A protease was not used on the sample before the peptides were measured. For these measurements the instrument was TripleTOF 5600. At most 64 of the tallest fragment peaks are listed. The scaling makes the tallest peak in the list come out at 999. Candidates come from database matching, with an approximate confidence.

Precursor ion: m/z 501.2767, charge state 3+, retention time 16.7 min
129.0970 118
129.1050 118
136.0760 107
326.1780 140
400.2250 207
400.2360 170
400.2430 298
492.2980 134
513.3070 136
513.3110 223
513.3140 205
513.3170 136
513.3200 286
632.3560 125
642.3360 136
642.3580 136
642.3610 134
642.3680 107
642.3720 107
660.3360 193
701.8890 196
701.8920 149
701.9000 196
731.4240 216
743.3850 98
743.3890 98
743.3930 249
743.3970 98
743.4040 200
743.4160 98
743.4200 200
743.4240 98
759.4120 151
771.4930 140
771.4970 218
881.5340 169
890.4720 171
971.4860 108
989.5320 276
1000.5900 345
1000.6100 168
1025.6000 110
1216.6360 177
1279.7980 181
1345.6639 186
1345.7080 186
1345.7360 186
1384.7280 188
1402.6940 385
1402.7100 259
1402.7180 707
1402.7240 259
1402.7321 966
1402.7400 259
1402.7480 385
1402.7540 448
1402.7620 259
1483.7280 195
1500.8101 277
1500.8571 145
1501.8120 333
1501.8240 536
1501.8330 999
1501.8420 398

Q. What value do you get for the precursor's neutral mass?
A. Mass (neutral) 1500.808 Da, computed as (m/z − 1.00728) × 3.

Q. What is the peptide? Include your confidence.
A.
1. VGEFRAVTELGRPA - secure

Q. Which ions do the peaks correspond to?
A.
| m/z | ion |
|---|---|
| 326.18 | y3-17 |
| 400.23 | y4 |
| 513.31 | y5 |
| 642.34 | b6-18 |
| 642.36 | y6 |
| 660.34 | b6 |
| 731.42 | a7 |
| 743.40 | y7 |
| 759.41 | b7 |
| 971.49 | b9-18 |
| 1345.74 | y12 |
| 1384.73 | y13-18 |
| 1402.74 | y13 |
| 1501.81 | precursor |

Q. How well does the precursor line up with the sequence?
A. The error is +2.3 ppm, given a calculated m/z of 501.2756.